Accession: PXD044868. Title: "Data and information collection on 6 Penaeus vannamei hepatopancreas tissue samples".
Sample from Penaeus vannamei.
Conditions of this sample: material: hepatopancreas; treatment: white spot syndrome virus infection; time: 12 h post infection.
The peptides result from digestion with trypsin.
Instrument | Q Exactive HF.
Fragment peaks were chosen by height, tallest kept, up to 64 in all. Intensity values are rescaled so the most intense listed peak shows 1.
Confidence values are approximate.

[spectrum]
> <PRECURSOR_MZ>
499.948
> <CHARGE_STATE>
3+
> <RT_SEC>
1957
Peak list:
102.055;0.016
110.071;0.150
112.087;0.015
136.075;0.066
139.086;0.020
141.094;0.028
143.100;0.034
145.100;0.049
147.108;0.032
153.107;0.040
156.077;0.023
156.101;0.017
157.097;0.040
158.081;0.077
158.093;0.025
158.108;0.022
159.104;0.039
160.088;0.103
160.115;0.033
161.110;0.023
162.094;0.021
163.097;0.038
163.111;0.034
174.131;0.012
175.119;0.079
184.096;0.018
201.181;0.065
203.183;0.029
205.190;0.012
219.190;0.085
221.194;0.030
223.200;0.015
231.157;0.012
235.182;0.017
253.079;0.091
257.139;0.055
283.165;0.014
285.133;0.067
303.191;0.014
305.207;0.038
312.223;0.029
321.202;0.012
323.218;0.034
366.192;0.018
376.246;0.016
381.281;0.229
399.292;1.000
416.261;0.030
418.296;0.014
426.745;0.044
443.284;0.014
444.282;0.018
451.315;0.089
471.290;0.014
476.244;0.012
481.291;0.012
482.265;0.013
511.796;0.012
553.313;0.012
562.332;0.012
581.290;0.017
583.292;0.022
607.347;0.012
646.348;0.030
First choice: (itraq8)-RYLDGLTAER (confidence 90%)
Modified residues: an iTRAQ 8-plex tag on the N-terminus; Chemical formula: C58[13C]7H108N19[15N]O20; Backbone bonds with an ion: 5 of 9; Measured neutral mass: 1496.822 Da; Residues the ladder does not order: Y2-D4, G5-L6, A8-E9
Annotation:
y1+ 175.119
imm(Y) 136.075
b4++ 426.745
y6+ 646.348
y1-NH3+ 158.093
imm(E) 102.055
imm(R-NH3) 112.087
b6++ 511.796
b7-H2O++ 553.313
b2-NH3+ 607.347
b1++ 231.157
b7++ 562.332
y4+ 476.244